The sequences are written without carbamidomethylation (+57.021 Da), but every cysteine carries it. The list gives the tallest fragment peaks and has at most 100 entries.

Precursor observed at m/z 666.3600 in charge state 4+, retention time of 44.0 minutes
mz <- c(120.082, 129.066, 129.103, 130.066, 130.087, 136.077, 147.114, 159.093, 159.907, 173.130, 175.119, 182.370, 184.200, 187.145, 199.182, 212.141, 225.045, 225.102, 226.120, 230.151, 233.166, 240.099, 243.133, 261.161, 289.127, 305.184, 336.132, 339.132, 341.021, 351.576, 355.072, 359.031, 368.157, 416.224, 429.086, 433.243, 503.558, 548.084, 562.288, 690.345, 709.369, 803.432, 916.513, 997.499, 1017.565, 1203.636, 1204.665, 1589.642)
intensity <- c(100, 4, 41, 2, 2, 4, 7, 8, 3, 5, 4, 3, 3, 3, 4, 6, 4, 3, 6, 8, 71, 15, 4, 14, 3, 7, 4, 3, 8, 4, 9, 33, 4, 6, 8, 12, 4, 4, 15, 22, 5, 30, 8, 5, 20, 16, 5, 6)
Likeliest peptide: FLEQQN[+0.9840]KVLETKWTLLQEQGTK
Posterior probability: 40%
Not ruled out: FLEQ[+0.9840]QNKVLETKWTLLQEQGTK (25%); FLEQQ[+0.9840]NKVLETKWTLLQEQGTK (25%)
Protein: Keratin, type II cytoskeletal 6A (KRT6A, P02538); Taxon: Homo sapiens
Interpreted peaks, assuming the first:
* 120.082 = imm(F)
* 129.103 = y1-H2O+
* 130.087 = y1-NH3+
* 147.114 = y1+
* 159.093 = imm(W)
* 230.151 = y2-H2O+
* 233.166 = a2+
* 261.161 = b2+
* 305.184 = y3+
* 433.243 = y4+
* 562.288 = y5+
* 690.345 = y6+
* 803.432 = y7+
* 916.513 = y8+
* 1017.565 = y9+
* 1203.636 = y10+

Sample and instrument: The sample material stems from Homo sapiens. Peptides were produced with trypsin as the protease. The peptide ions were fragmented by HCD.